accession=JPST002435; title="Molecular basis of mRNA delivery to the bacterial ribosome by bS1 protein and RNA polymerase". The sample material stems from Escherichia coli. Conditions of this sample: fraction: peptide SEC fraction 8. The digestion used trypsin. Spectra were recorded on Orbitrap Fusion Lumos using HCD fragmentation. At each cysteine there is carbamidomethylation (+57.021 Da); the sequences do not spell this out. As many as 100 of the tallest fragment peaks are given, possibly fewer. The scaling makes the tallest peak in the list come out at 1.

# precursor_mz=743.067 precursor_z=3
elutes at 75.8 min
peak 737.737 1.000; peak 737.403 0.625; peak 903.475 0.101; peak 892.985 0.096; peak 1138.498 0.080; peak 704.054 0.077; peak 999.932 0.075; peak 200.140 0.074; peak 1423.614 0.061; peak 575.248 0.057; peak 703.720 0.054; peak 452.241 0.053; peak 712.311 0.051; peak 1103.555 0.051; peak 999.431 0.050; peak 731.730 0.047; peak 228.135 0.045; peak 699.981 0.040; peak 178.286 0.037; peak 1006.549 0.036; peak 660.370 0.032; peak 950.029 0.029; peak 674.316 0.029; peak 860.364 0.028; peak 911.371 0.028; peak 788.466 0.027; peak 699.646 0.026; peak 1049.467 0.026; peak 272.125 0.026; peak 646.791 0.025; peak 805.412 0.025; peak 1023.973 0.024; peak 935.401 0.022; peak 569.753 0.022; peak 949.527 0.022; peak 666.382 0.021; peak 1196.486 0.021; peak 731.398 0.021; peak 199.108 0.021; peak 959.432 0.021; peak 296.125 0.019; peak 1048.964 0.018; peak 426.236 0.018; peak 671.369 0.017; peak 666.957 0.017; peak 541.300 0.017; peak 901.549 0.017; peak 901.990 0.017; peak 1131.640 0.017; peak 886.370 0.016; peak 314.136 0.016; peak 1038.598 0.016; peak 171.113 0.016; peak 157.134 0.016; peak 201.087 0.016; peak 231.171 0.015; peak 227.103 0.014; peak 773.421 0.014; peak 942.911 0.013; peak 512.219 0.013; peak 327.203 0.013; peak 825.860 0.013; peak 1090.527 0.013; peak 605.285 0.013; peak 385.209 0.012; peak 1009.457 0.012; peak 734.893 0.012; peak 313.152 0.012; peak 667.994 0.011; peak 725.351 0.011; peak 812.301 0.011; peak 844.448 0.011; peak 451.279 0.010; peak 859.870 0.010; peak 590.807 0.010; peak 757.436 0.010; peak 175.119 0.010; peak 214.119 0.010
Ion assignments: 175.12 = y1 +R, 903.48 = y8, 452.24 = y8^2+, 1103.56 = y10 +GE(+14.02), 201.09 = b2 +GE(+14.02), 272.13 = b3 +A, 385.21 = b4 +I, 541.30 = b6 +GV
Possible peptides:
* GE(+14.02)AIGVIAAQSIGE(+14.02)PGTQLTMR, low, 40%
Observed mass: 2226.179 Da